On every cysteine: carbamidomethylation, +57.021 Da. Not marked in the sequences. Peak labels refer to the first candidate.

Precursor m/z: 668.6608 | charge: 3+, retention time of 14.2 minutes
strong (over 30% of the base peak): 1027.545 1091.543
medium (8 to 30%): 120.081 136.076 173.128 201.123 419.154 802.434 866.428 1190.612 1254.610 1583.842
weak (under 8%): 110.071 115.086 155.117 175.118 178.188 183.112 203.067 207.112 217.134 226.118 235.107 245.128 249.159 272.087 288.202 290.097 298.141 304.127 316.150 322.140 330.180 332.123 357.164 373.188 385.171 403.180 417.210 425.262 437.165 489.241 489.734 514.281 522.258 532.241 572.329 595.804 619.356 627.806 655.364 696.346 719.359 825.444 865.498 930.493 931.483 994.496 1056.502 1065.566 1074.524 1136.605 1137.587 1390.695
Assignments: y1 at 175.118, y2 at 288.202, y3 at 425.262, y4 at 572.329, y5 at 719.359, y6 at 866.428, y7 at 994.496, y8 at 1091.543, y9 at 1254.610, y9^2+ at 627.806, b2 at 201.123, b3 at 316.150, b4 at 403.180, y5-CH4SO at 655.364, y6-CH4SO at 802.434, y7-CH4SO at 930.493, y7-NH3^2+ at 489.241, y8-CH4SO at 1027.545, y8-NH3 at 1074.524, y9-CH4SO at 1190.612, y9-CH4SO^2+ at 595.804, b2-H2O at 183.112, b3-H2O at 298.141, b4-H2O at 385.171, b5-H2O at 532.241, a2 at 173.128, int(SD) at 203.067, int(SF-CO) at 207.112, int(PQ) at 226.118, int(SF) at 235.107, int(SDS-H2O) at 272.087, int(SDS) at 290.097, int(SFS-H2O) at 304.127, int(SFS) at 322.140, int(PQF) at 373.188, int(SDSF) at 437.165, imm H at 110.071, imm F at 120.081, imm Y at 136.076
Interpretation: LSDSFSLYPQFM(+15.99)FHLR 99%
Monoisotopic mass: 2002.9611 Da | Explained intensity: 81% | Backbone bonds with an ion: 12 of 15 | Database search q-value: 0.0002 | Precursor neutral mass: 2002.961 Da | Stretches of unproven order: L1-S2, F5-L7

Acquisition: The proteins were cleaved with trypsin. The instrument used was Orbitrap Fusion Lumos.